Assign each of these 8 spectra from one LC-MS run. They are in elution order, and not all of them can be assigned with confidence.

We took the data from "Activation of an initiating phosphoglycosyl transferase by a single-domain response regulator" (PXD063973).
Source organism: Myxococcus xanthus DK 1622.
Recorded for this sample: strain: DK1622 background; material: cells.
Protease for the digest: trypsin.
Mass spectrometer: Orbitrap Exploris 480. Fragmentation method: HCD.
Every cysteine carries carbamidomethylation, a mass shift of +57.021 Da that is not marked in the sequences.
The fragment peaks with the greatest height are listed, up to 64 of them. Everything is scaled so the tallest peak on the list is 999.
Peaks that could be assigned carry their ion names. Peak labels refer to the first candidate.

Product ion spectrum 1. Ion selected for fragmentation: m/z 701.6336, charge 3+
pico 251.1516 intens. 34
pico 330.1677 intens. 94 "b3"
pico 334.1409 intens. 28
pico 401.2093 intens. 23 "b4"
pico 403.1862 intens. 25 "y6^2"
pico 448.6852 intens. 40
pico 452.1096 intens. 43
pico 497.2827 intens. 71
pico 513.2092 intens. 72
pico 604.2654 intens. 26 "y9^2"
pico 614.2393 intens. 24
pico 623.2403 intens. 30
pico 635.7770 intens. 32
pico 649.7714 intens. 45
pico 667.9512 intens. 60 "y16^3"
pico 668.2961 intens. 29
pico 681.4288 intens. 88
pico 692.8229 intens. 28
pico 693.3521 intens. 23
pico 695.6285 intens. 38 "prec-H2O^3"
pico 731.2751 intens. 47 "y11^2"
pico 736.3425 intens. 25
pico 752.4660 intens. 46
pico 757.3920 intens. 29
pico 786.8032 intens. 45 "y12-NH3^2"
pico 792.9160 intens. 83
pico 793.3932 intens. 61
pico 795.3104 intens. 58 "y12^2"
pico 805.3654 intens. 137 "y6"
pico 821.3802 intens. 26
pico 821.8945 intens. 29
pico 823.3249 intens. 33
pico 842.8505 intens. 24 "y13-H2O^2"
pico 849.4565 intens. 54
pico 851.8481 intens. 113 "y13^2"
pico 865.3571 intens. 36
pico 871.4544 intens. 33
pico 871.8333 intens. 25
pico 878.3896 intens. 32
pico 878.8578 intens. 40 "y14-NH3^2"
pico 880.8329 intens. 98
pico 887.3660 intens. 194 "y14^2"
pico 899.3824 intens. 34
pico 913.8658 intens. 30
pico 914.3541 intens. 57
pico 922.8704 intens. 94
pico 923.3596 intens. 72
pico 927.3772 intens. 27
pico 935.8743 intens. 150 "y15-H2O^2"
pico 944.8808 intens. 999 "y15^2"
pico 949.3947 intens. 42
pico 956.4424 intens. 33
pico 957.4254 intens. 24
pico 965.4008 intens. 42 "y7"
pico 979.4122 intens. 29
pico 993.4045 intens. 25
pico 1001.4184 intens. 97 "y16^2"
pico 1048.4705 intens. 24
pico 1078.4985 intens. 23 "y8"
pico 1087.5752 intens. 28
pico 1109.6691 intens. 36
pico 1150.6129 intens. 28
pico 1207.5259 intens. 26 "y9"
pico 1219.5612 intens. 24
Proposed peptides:
1) TLDALQTDELCPCNWTK + a calcium ion in place of two protons (+37.947 Da) (site open) [0.90]

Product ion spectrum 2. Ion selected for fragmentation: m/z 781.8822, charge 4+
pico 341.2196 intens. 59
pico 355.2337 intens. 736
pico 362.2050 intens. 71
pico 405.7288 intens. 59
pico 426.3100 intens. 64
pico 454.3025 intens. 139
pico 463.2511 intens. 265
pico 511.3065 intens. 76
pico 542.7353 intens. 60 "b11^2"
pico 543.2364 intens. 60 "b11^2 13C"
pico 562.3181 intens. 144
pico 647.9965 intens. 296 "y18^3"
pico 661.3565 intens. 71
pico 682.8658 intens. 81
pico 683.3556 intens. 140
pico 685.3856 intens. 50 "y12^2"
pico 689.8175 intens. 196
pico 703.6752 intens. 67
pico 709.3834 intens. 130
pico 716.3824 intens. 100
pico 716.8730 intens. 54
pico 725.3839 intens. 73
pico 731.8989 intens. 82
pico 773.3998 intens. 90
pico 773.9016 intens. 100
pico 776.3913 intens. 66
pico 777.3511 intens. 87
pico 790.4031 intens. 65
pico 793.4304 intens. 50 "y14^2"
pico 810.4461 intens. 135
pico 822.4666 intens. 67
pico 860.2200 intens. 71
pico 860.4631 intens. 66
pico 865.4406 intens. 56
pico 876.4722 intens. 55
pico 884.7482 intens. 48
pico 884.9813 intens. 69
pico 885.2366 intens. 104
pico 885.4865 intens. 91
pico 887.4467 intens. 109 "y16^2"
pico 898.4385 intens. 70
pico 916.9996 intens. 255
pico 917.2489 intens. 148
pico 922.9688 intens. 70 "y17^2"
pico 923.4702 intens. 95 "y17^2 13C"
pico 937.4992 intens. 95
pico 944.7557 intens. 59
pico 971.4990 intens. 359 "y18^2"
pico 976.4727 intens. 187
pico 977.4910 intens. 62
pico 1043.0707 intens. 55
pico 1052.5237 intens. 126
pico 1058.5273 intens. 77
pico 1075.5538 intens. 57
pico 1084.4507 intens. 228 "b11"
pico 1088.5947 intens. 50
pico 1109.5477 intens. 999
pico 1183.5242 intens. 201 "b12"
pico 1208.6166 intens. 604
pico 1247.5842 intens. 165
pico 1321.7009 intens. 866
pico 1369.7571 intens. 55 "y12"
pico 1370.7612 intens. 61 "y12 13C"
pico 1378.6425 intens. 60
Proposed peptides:
1) GVGSEHSDSVEVPAGMSEPLDAEKLIDEVK [0.60]

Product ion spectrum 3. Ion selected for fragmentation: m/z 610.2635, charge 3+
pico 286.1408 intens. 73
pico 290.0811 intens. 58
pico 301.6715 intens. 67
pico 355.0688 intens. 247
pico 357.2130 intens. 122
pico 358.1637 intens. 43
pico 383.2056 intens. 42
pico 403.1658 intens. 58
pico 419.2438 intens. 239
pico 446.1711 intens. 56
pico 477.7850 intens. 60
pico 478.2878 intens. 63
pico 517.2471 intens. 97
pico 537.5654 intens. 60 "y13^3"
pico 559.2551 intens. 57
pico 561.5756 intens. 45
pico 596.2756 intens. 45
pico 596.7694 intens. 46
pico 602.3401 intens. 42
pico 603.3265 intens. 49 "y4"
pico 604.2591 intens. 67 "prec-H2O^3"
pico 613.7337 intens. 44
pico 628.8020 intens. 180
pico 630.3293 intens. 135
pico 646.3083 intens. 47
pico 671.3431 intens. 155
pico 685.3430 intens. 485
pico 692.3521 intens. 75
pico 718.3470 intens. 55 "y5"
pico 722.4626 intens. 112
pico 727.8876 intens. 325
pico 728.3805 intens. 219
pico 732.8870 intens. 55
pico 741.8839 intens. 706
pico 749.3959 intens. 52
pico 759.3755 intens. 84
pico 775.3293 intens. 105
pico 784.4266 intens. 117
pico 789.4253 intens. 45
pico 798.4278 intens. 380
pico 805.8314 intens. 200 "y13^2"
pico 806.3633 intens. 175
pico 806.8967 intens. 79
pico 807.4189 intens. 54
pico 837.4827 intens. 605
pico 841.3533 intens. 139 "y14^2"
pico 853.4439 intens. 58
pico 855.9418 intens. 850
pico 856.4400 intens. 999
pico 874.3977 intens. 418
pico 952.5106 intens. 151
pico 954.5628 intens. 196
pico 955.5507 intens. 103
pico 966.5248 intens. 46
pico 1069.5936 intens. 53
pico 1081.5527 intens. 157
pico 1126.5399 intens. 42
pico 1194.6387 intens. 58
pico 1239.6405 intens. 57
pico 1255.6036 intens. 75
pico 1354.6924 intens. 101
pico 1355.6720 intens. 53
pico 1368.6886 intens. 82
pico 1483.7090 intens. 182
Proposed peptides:
1) FADESPEPSLDELWR with a potassium ion in place of a proton (+37.956 Da) (unlocalised) [0.40]

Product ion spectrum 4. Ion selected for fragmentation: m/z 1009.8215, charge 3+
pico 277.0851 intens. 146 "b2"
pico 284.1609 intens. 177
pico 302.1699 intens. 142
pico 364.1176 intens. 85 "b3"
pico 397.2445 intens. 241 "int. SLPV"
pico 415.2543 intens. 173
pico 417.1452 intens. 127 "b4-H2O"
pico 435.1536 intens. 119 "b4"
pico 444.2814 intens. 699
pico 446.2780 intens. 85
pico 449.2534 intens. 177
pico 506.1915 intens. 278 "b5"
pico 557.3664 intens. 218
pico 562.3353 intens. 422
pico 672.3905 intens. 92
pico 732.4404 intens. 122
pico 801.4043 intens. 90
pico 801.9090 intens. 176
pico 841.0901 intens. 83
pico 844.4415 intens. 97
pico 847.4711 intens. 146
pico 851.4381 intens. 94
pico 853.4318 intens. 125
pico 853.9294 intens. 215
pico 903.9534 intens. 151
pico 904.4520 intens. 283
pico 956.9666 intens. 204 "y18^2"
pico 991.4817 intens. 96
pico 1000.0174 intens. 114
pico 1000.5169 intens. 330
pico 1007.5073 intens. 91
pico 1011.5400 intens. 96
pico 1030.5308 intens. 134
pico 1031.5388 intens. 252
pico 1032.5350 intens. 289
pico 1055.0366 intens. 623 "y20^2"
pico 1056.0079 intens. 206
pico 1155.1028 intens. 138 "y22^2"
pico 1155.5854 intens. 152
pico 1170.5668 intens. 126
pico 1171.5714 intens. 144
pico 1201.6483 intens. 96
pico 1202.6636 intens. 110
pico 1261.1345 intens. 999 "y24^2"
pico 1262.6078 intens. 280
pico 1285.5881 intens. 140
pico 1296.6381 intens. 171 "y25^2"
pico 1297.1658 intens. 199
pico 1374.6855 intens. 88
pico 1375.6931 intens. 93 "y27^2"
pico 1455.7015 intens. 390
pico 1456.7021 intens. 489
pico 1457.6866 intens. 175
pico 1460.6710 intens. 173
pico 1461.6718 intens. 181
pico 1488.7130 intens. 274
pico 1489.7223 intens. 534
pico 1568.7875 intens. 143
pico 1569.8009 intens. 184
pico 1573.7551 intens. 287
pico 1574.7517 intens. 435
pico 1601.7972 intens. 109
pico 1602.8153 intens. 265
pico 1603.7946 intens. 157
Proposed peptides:
1) M[Oxidation]ESAAPDSLPVPDASGDDLRAVEELAQAR picked at isotope +1 [0.90]

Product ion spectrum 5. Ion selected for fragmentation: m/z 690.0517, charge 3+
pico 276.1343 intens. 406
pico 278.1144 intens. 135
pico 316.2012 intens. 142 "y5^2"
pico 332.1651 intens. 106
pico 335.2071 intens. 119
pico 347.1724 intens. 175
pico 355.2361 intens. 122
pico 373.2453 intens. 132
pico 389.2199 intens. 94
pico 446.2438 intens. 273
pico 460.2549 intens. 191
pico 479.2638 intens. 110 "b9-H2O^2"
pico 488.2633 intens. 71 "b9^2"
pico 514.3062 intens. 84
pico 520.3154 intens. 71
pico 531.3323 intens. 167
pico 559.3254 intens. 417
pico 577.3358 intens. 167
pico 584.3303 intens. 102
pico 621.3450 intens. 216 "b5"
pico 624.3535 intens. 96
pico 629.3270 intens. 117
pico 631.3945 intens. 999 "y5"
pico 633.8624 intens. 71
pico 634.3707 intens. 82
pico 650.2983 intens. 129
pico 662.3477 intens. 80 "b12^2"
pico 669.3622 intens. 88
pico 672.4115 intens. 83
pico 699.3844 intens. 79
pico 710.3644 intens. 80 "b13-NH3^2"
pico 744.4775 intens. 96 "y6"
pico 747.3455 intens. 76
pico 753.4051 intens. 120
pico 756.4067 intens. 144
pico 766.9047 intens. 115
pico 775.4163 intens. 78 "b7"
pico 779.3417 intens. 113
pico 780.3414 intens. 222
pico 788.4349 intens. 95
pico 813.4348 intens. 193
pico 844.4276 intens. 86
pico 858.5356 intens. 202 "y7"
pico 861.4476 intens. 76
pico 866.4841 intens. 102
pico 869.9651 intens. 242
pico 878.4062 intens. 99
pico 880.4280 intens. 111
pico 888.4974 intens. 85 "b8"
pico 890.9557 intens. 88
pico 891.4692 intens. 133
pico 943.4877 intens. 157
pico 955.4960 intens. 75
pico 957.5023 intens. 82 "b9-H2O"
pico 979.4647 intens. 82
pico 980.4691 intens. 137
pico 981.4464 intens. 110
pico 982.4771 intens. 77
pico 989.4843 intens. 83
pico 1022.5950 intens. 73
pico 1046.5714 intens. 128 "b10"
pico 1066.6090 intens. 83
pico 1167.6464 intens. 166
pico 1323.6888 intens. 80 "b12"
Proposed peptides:
1) LEQHLPGLSAYNIPFVLR picked at isotope +1 [0.90]

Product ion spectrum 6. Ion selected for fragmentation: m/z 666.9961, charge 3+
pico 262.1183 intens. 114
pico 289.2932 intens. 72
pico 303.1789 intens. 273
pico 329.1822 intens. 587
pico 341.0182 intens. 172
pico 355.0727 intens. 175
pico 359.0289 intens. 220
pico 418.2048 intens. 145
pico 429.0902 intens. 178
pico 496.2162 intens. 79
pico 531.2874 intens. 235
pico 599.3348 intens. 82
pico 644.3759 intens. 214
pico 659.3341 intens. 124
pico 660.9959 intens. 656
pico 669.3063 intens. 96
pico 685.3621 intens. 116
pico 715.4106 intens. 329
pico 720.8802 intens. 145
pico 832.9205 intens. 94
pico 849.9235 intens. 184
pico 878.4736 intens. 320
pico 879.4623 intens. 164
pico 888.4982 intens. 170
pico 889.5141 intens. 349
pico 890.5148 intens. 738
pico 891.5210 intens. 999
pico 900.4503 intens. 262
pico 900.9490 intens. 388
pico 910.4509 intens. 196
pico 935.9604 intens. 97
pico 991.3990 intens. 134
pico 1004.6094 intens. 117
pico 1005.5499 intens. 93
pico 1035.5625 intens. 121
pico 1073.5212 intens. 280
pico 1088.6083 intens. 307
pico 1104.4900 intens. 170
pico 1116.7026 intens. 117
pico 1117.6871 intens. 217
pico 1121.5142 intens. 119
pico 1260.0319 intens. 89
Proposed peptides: no reliable match

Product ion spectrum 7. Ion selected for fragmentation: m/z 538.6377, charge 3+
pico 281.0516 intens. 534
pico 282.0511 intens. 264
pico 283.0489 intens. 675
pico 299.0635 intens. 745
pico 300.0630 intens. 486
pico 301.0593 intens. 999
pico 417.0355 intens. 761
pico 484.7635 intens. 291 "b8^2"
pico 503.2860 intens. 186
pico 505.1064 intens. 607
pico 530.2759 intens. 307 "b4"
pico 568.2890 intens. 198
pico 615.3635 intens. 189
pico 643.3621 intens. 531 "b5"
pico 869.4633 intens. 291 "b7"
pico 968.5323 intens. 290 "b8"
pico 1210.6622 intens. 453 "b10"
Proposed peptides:
1) LREMIPEVLEVVSV picked at isotope +1 [0.90]

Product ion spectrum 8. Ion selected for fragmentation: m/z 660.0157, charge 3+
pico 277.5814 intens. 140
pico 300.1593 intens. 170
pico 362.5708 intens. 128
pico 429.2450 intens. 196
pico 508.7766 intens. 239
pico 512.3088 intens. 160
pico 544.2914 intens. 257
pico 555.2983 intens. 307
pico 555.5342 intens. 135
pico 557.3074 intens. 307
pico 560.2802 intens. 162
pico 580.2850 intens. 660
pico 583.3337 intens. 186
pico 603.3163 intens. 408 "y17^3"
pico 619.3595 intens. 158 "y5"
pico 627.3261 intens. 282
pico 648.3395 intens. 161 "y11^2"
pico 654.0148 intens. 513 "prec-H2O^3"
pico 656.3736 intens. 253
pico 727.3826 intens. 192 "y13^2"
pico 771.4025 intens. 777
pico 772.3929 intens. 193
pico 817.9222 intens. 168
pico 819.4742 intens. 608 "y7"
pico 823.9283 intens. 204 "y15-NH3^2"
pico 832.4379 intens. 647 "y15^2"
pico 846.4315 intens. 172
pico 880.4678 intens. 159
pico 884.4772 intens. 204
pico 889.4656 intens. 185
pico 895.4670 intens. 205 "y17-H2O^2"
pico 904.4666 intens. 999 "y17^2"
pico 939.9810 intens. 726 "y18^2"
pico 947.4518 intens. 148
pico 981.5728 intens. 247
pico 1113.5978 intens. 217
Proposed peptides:
1) VAGSPIGTIPIDSLFSPIR + a calcium ion in place of two protons (+37.947 Da) (site open) [0.40]